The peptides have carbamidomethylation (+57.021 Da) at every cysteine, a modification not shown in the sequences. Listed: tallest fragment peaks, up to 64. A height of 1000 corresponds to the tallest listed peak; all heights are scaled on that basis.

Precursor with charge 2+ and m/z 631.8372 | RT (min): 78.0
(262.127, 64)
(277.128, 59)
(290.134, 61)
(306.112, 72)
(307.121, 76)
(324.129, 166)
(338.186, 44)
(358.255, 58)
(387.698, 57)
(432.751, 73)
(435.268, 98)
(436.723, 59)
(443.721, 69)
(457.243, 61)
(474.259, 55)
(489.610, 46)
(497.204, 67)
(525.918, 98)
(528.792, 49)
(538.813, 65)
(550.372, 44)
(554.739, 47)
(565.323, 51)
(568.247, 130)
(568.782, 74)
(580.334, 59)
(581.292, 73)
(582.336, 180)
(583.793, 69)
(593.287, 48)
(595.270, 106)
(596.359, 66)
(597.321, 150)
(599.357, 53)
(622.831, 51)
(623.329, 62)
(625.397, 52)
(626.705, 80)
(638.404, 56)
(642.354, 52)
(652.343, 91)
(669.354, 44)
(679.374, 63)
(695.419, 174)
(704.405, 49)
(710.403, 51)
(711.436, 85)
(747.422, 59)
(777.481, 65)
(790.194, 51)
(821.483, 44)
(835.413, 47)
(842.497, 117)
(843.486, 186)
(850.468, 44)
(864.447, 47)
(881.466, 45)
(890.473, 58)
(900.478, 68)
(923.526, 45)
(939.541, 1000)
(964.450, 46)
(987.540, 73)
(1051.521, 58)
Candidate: ADHPFLFFIR - moderate; ADHPFIFFIR - very low
The sequence fits with Ile and with Leu.
Peak assignments for the first candidate: 324.13 b_3; 435.27 y_3; 568.25 b_5; 582.34 y_4; 622.83 precursor-H2O²⁺; 623.33 precursor-H2O²⁺ M+1; 652.34 int PFLFF; 695.42 y_5; 939.54 y_7

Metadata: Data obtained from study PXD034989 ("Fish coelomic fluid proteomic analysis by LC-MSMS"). For digestion, trypsin was used. Spectrometer: timsTOF Pro.